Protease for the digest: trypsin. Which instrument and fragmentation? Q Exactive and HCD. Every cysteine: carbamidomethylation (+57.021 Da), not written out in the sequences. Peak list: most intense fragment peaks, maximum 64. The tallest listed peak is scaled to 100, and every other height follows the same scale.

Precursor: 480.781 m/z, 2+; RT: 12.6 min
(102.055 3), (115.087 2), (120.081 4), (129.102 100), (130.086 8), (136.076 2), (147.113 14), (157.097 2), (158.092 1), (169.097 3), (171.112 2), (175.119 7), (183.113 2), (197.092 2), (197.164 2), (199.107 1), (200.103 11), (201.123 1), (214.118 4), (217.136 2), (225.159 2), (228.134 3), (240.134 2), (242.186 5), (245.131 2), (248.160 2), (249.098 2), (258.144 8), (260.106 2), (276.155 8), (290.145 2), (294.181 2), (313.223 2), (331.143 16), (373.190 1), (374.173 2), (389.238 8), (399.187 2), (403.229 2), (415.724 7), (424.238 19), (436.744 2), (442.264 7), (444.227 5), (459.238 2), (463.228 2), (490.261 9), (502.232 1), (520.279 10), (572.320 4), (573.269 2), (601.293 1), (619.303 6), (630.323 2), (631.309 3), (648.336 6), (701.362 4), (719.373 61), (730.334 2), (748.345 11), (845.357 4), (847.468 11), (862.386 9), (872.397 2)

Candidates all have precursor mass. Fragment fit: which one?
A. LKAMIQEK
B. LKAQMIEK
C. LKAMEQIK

Result: B, LKAQMIEK. Looking at matched b and y ions, we get 8 for A, 11 for B and 8 for C.

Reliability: very high
Interpreted peaks: 102.06 (immonium E), 129.10 (y(1)-H2O), 130.09 (y(1)-NH3), 147.11 (y(1)), 200.10 (internal AQ), 217.14 (internal MI-CO), 225.16 (b(2)-NH3), 242.19 (b(2)), 245.13 (internal MI), 258.14 (y(2)-H2O), 260.11 (internal QM), 276.16 (y(2)), 313.22 (b(3)), 331.14 (internal AQM), 373.19 (internal QMI), 374.17 (internal MIE), 389.24 (y(3)), 415.72 (y(7)-NH3^2), 424.24 (y(7)^2), 444.23 (internal AQMI), 459.24 (internal KAQM), 502.23 (internal QMIE), 520.28 (y(4)), 572.32 (b(5)), 630.32 (y(5)-H2O), 631.31 (y(5)-NH3), 648.34 (y(5)), 701.36 (y(6)-H2O), 719.37 (y(6)), 847.47 (y(7))